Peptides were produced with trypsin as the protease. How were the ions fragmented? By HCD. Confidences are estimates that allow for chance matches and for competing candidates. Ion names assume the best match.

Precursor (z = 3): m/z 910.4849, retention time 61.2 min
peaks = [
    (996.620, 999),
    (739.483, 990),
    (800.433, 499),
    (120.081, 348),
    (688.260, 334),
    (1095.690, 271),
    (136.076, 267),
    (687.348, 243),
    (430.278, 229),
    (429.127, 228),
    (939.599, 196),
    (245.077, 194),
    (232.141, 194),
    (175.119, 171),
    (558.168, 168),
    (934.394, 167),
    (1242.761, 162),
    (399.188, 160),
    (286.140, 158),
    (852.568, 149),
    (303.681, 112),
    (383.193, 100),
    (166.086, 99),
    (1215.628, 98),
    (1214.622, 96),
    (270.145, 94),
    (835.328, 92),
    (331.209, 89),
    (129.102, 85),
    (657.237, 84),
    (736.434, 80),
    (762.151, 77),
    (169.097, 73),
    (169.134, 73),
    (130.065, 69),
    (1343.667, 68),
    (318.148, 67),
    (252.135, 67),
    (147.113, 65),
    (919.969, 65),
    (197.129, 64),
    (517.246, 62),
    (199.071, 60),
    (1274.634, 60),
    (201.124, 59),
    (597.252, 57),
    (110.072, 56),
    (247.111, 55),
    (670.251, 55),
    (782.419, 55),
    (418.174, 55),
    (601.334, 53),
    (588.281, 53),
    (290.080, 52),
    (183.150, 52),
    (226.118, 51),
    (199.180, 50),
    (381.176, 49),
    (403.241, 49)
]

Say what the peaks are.
175.119 -> y1; 232.141 -> y2; 331.209 -> y3; 430.278 -> y4; 739.483 -> y7; 852.568 -> y8; 939.599 -> y9; 996.620 -> y10; 1095.690 -> y11; 1242.761 -> y12; 247.111 -> b2; 318.148 -> b3; 517.246 -> b5; 687.348 -> b7; 800.433 -> b8; 736.434 -> b8-CH4SO; 782.419 -> b8-H2O; 169.097 -> internal PA; 169.134 -> internal PV-CO; 197.129 -> internal PV; 201.124 -> internal SL; 252.135 -> internal PAT-H2O; 270.145 -> internal PAT; 290.080 -> internal EC(cam); 399.188 -> internal PATE; 418.174 -> internal M(ox)AQA; 688.260 -> internal PATEC(cam)E; 120.081 -> imm. F

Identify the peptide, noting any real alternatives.
1) VM(ox)AQALGIPATEC(cam)EFVGSLPVIVVGR, probability 99%

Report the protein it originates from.
Lysophospholipid acyltransferase LPCAT4 (LPCAT4, Q643R3, Homo sapiens), residues 292 to 317.

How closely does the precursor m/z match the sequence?
Using the theoretical m/z of 910.4837, one obtains an error of +1.3 ppm.

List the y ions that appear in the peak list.
y1, y2, y3, y4, y7, y8, y9, y10, y11 and y12.